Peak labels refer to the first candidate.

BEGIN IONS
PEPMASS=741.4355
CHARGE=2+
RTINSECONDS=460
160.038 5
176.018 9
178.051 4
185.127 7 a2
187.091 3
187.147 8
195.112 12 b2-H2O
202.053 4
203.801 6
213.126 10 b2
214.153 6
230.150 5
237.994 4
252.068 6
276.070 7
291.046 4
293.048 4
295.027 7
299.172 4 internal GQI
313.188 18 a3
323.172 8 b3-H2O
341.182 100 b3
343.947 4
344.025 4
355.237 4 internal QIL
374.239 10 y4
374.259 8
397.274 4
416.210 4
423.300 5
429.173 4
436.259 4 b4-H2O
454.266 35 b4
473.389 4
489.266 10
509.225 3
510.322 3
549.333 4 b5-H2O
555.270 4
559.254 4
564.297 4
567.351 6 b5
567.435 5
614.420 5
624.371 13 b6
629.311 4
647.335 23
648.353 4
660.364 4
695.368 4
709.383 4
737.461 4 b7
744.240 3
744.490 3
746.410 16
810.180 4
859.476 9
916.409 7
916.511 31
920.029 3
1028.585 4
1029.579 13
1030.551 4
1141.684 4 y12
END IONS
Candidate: (ac)-LGQILGLVGTNGIGK (highly likely)
Error: -3.3 ppm
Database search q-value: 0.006
Measured neutral mass: 1480.856 Da
Residues whose order the peaks leave open: L1-G2, V8-N11, G12-K15

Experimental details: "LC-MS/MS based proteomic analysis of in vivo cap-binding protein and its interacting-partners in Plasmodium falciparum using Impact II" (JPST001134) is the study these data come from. The sample is from Plasmodium falciparum 3D7. Sample details: strain: 3D7. Enzymatic digestion was performed using trypsin. Acquisition instrument: impact II.